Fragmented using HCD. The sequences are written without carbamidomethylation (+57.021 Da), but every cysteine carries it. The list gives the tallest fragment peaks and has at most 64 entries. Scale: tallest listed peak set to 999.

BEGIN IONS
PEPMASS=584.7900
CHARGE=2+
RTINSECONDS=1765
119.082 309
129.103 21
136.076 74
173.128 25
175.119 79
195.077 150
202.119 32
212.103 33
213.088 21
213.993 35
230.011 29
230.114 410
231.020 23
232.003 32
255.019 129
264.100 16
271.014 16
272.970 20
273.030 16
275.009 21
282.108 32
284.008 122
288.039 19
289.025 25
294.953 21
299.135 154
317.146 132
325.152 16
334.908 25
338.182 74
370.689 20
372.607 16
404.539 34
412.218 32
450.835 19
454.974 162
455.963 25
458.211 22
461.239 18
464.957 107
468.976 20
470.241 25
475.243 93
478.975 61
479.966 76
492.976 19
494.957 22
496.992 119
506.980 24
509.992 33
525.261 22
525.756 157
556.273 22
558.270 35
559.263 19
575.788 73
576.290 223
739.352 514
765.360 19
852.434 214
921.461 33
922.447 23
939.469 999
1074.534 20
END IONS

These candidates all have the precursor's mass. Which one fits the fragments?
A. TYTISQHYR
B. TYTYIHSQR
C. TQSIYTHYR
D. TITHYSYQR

C, which is TQSIYTHYR.

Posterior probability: 99%
Peak identities:
y7: 939.469
y5: 739.352
b2: 230.114
y4: 576.290
y6: 852.434
y8-NH3(2+): 525.756
b3-H2O: 299.135
b3: 317.146
y3: 475.243
y1: 175.119
imm Y: 136.076
y2: 338.182
p-H2O(2+): 575.788
y7-H2O: 921.461
b2-H2O: 212.103
b4-H2O: 412.218
a2: 202.119
y7(2+): 470.241
y7-NH3: 922.447
y3-NH3: 458.211
y8-H2O(2+): 525.261
b2-NH3: 213.088
y4-NH3: 559.263